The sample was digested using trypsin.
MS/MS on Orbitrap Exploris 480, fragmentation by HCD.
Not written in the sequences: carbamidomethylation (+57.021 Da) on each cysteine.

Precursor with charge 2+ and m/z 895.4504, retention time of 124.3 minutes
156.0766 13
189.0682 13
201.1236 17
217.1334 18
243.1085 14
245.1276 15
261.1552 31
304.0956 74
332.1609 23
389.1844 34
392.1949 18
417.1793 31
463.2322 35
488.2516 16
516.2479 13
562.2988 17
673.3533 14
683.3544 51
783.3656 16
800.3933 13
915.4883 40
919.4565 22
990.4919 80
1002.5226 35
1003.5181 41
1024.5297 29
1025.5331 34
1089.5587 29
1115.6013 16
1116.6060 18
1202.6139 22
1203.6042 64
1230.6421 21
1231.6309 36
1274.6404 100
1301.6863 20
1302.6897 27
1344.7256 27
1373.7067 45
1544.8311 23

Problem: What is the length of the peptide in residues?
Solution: The peptide has 18 residues.

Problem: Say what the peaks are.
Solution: y13 1274.64 | y10 990.49 | b3 304.10 | y12 1203.60 | y14 1373.71 | y5 463.23 | a4 389.18 | b4 417.18 | y3 261.16 | y11 1089.56 | y9 919.46 | y4 392.19 | y6 562.30 | b8-NH3 783.37 | a5 488.25 | b8 800.39 | b2 189.07 | b5 516.25

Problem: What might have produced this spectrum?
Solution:
1. GMDIVANVADEIVAMGGK, high, 90%
Looks chimeric with: LRDFVLGGATDGVLENPMLPVLMSH (3+), giving y1 156.08 | y2 243.11 | y6 683.35 | y9 1024.53 | b12 1202.61 | b13 1301.69